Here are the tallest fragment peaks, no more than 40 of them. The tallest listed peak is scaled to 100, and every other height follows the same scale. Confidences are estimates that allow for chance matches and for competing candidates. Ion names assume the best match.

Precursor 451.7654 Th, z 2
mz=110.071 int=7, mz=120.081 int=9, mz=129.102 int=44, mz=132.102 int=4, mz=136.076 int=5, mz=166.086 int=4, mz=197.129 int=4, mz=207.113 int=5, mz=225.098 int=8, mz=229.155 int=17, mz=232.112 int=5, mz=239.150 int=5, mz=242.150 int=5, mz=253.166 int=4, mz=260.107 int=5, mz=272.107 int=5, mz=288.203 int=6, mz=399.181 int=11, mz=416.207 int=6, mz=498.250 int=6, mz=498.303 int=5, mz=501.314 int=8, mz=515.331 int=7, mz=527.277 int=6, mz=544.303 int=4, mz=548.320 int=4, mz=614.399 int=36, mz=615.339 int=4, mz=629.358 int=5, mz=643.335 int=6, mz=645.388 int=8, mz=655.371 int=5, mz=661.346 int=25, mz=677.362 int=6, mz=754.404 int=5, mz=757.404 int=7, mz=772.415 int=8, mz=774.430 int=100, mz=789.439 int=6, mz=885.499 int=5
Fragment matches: 132.102 is y1 +L | 515.331 is y4 +RVQ | 614.399 is y5 +V | 774.430 is y6 +C(+57.02) | 544.303 is b4 | 242.150 is y2-H2O | 498.303 is y4-NH3 | 757.404 is y6-NH3 | 272.107 is b2-NH3 | 527.277 is b4-NH3 | 754.404 is b6-NH3 | 232.112 is internal-C(+57.02)V-CO | 260.107 is internal-C(+57.02)V | 416.207 is internal-C(+57.02)VR
Peptide candidates: {"KC(+57.02)VRVQL": "very strong"}
Calculated monoisotopic mass: 901.5168 Da | Share of listed intensity explained: 47% | Bonds covered: 5 of 6 | From protein: Small ribosomal subunit protein uS12 (rps-23, Q19877) | Protein positions: 68-74 | Species: Caenorhabditis elegans | Measured neutral mass: 901.516 Da | Cleavage: one end was not made by the enzyme

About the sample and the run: The sample under study is from Caenorhabditis elegans. Recorded for this sample: strain: syp-4::ha(ie29); gfp::cosa-1(meIs8); genotype: HA-tagged SYP-4, GFP-tagged COSA-1; material: meiotic nuclei from germline; time: young adult (48 hours after L1); medium: peptone-enriched nematode growth medium with E. coli OP50; treatment: bait: anti-HA antibody (SYP-4::HA); extract: anti-HA immunoprecipitation, in-gel digestion. Digestion enzyme: chymotrypsin.